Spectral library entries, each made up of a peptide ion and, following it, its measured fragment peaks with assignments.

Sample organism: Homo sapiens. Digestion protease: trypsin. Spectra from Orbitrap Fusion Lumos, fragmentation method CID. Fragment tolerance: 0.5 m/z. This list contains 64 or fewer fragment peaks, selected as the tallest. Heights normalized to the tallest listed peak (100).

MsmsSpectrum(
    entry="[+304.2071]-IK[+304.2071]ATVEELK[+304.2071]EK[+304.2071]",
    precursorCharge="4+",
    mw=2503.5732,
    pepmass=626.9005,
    MZ=[368.1, 451.2, 451.3, 506.8, 511.8, 561.3, 563.3, 563.4, 580.3, 594.7, 594.9, 595.2, 599.1, 599.4, 604.5, 604.7, 605.1, 605.4, 608.9, 609.2, 615.0, 615.3, 618.0, 642.3, 685.3, 685.6, 690.3, 692.3, 696.3, 696.5, 713.3, 713.5, 734.2, 741.9, 746.9, 758.3, 758.8, 759.1, 759.3, 776.1, 776.4, 776.7, 776.9, 777.2, 777.5, 782.4, 783.2, 783.5, 783.9, 784.1, 791.7, 791.9, 792.3, 792.9, 1092.5, 1092.8, 1093.0, 1093.5, 1094.3, 1094.5, 1095.5, 1096.5, 1097.5, 1098.5],
    relInt=[4, 11, 10, 4, 5, 5, 6, 6, 5, 7, 8, 6, 5, 4, 4, 5, 8, 9, 4, 4, 4, 5, 5, 6, 6, 5, 9, 5, 9, 8, 11, 9, 7, 4, 4, 11, 10, 9, 5, 6, 10, 7, 6, 5, 4, 100, 43, 40, 30, 24, 5, 6, 10, 5, 12, 6, 7, 10, 5, 5, 5, 5, 5, 4],
    ann=["", "y1", "", "", "", "b5(2+)", "", "", "y2", "", "", "", "", "", "", "", "", "", "", "", "", "", "", "", "", "", "b7(2+)", "", "", "", "", "", "", "", "", "", "", "", "", "", "", "", "", "", "", "", "", "", "y8-18(2+) or y8-17(2+)", "", "", "", "y8(2+)", "", "", "", "", "", "", "", "", "", "", ""]
)
How sure: 0.98

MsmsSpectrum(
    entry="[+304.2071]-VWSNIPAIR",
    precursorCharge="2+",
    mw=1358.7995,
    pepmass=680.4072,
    MZ=[305.1, 376.2, 404.2, 439.0, 439.1, 451.2, 456.1, 456.2, 482.1, 581.4, 590.1, 646.8, 659.2, 659.5, 662.0, 662.7, 668.2, 668.5, 671.1, 671.3, 671.7, 691.3, 696.3, 713.2, 717.7, 718.3, 719.0, 720.3, 723.4, 727.3, 731.3, 732.2, 737.9, 742.9, 743.1, 745.8, 759.3, 769.8, 770.3, 778.5, 781.2, 784.4, 784.6, 785.2, 791.3, 863.8, 864.1, 904.3, 905.3, 941.8, 942.1, 942.3, 942.7, 956.3, 957.3, 1130.5, 1185.6, 1199.5, 1199.7, 1200.5, 1201.5, 1202.5, 1203.3, 1203.5],
    relInt=[14, 25, 50, 19, 19, 13, 39, 34, 15, 12, 16, 11, 17, 14, 15, 12, 19, 13, 24, 12, 14, 14, 12, 16, 17, 18, 12, 12, 12, 12, 11, 13, 17, 13, 16, 11, 13, 11, 34, 14, 12, 23, 15, 13, 19, 11, 14, 65, 13, 12, 14, 12, 13, 84, 11, 17, 15, 35, 26, 57, 94, 100, 15, 19],
    ann=["", "a1", "b1", "", "y4-17", "", "y4", "", "", "", "b2", "", "b3-18", "", "", "", "", "", "", "precursor-18(2+)", "", "", "", "", "", "", "", "", "", "", "", "", "", "", "", "", "", "", "y7", "", "", "", "", "", "b4", "", "", "b5", "b5 iso1", "", "", "", "", "y8", "y8 iso1", "", "b8", "", "", "", "", "", "", ""]
)
How sure: 0.95

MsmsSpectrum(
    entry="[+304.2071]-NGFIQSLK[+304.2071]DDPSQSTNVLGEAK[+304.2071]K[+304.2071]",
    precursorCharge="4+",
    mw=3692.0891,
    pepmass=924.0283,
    MZ=[451.2, 743.3, 755.1, 806.4, 863.8, 864.3, 864.6, 864.8, 871.5, 872.6, 883.3, 903.9, 912.3, 914.8, 915.3, 933.1, 942.1, 943.0, 948.1, 949.1, 954.9, 958.3, 958.8, 959.5, 960.2, 969.7, 974.3, 974.5, 975.2, 977.6, 984.0, 984.3, 984.5, 984.9, 986.4, 992.7, 1001.3, 1007.4, 1019.8, 1021.5, 1036.9, 1038.9, 1040.3, 1041.6, 1060.7, 1062.9, 1064.9, 1065.2, 1081.8, 1082.0, 1086.4, 1136.9, 1140.5, 1173.8, 1174.0, 1178.1, 1178.5, 1178.8, 1179.1, 1179.7, 1180.2, 1180.5, 1180.7, 1207.9],
    relInt=[16, 16, 17, 34, 100, 91, 47, 41, 16, 20, 16, 29, 19, 19, 19, 25, 19, 20, 25, 34, 18, 31, 16, 17, 18, 20, 25, 28, 32, 24, 65, 54, 35, 26, 37, 19, 17, 18, 28, 21, 23, 24, 19, 19, 17, 20, 30, 17, 23, 16, 16, 23, 23, 18, 21, 28, 32, 56, 76, 70, 63, 42, 22, 20],
    ann=["", "", "", "", "", "b10(2+)", "", "", "", "", "", "", "", "", "", "", "", "", "", "", "y3", "", "", "", "", "", "", "", "", "", "y13(2+)", "", "", "", "", "", "", "", "", "", "", "", "", "y14(2+)", "", "", "b7", "", "", "", "", "", "", "", "", "", "", "", "", "", "", "", "", ""]
)
How sure: 0.99